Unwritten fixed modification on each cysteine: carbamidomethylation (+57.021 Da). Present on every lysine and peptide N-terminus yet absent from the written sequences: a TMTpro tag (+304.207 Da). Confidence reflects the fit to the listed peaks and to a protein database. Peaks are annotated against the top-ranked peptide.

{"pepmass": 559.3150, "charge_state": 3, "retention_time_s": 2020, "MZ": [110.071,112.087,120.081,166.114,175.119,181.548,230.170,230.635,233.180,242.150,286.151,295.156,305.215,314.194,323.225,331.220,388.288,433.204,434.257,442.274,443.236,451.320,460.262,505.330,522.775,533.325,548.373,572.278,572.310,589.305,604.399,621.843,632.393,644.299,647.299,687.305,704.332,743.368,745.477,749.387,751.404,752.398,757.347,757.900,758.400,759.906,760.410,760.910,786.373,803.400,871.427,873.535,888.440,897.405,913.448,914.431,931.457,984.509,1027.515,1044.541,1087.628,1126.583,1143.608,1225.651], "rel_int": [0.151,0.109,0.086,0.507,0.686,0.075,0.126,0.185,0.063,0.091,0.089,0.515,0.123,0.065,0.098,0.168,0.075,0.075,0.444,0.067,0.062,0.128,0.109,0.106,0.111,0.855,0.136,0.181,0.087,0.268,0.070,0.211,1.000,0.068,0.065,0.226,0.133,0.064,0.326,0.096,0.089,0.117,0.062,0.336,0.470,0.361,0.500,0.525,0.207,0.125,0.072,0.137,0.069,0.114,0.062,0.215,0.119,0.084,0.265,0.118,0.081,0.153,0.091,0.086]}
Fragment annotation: y1 +R at 175.119; y2 +R at 331.220; y2^2 at 166.114; y3 +E at 460.262; y3^2 at 230.635; y4 +E at 589.305; y4^2 at 295.156; y5 +D at 704.332; y6 +V at 803.400; y7 +Q at 931.457; y8 +L at 1044.541; y8^2 at 522.775; y9 +V at 1143.608; y9^2 at 572.310; y10^2 +V at 621.843; b1 +E at 434.257; b2 +V at 533.325; b3 +V at 632.393; b4 +L at 745.477; b5 +Q at 873.535; b7 +VD at 1087.628; y2-NH3 at 314.194; y3-NH3 at 443.236; y4-NH3 at 572.278; y4-H2O^2 at 286.151; y5-NH3 at 687.305; y6-NH3 at 786.373; y7-H2O at 913.448; y7-NH3 at 914.431; y8-NH3 at 1027.515; y9-NH3 at 1126.583; y10-NH3 at 1225.651; a2 at 505.330; a3 at 604.399; int(LQ) at 242.150; immonium R-NH3 at 112.087; cleaved tag at 305.215
ID: EVVLQVDEERR
Conf.: 99%
Precursor mass error: +0.4 ppm
Intensity explained: 67%
Backbone bonds with an ion: 10 of 10
Source protein: Myosin-14 (Myh14, Q6URW6)
Position in protein: 1874-1884
Precursor neutral mass: 1674.923 Da

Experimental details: The sample was sourced from Mus musculus. Sample conditions: material: cerebellum; tmt mix: wild type and Fmr1 knockout. Digestion of the proteins employed trypsin. Precursors were fragmented using HCD; instrument: Orbitrap Eclipse.